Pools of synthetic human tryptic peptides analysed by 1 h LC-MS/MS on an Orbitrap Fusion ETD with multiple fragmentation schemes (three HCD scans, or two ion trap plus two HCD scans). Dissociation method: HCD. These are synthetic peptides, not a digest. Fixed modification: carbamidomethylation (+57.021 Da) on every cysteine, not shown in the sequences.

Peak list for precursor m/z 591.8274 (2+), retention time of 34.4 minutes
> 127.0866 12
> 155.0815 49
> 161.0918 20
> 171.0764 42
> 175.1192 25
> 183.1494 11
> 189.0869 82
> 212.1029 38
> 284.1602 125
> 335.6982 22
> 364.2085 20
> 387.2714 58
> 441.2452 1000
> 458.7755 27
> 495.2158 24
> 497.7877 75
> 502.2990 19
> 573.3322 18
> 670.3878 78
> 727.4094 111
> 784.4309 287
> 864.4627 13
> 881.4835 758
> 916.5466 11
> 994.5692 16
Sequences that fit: {"TSLPGGPADIVR": "99%"}
Mods: none | Formula: C51H87N15O17 | Monoisotopic mass: 1181.6404 Da | Share of listed intensity explained: 98% | Bond coverage: 9 of 11 | Observed mass: 1181.640 Da | Order not fixed by the main ion series: T1-S2, I10-V11
Fragment ions: 441.2452 y9++; 881.4835 y9; 784.4309 y8; 284.1602 b3-H2O; 727.4094 y7; 189.0869 b2; 670.3878 y6; 497.7877 y10++; 387.2714 y3; 155.0815 internal PG; 171.0764 b2-H2O; 212.1029 internal PGG; 175.1192 y1; 495.2158 internal PGGPAD; 335.6982 y6++; 364.2085 y7++; 161.0918 a2; 502.2990 y4; 573.3322 y5; 994.5692 y10; 864.4627 y9-NH3; 127.0866 internal PG-CO